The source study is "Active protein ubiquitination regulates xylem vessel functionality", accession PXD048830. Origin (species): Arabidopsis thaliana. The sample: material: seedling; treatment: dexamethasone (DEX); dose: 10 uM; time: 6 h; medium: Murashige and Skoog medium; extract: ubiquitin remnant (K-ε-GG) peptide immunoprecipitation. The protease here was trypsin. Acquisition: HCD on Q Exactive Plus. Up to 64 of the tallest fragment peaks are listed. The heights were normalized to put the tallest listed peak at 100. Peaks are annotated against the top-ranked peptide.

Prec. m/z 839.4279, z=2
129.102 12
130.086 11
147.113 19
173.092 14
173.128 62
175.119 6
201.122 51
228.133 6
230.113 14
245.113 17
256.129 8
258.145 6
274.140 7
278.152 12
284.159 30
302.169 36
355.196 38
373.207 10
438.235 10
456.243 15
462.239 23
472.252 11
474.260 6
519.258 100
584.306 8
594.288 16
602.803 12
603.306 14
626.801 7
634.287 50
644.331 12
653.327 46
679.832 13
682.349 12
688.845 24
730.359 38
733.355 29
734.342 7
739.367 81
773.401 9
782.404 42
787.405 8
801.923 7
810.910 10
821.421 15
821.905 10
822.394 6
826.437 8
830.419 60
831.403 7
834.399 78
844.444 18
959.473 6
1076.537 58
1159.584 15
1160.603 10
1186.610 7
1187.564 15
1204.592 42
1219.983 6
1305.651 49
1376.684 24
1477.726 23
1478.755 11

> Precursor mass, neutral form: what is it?
Applying (m/z − 1.00728) × 2 yields 1676.841 Da.

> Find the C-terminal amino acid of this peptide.
K (lysine).

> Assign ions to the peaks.
m/z 147.113: y1 +K
m/z 278.152: y2 +M
m/z 462.239: y4 +PS
m/z 519.258: y5 +G
m/z 634.287: y6 +D
m/z 733.355: y7 +V
m/z 834.399: y8 +T
m/z 1076.537: y9 +K(gg)
m/z 1204.592: y10 +Q
m/z 602.803: y10++
m/z 1305.651: y11 +T
m/z 653.327: y11++
m/z 1376.684: y12 +A
m/z 688.845: y12++
m/z 1477.726: y13 +T
m/z 739.367: y13++
m/z 201.122: b2 +SI
m/z 302.169: b3 +T
m/z 373.207: b4 +A
m/z 474.260: b5 +T
m/z 844.444: b7 +QK(gg)
m/z 1159.584: b10 +TVD
m/z 129.102: y1-H2O
m/z 130.086: y1-NH3
m/z 1187.564: y10-NH3
m/z 594.288: y10-NH3++
m/z 644.331: y11-H2O++
m/z 679.832: y12-H2O++
m/z 730.359: y13-H2O++
m/z 787.405: y14-NH3++
m/z 284.159: b3-H2O
m/z 355.196: b4-H2O
m/z 456.243: b5-H2O
m/z 584.306: b6-H2O
m/z 826.437: b7-H2O
m/z 173.128: a2
m/z 830.419: p-H2O++
m/z 173.092: TA internal
m/z 230.113: TQ internal
m/z 256.129: TAT-H2O internal
m/z 274.140: TAT internal
m/z 472.252: TQK(gg) internal
m/z 603.306: y10++ isotope

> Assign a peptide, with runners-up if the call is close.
{"SITATQK(gg)TVDGPSMK": "high, 99%"}

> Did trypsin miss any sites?
Zero missed sites.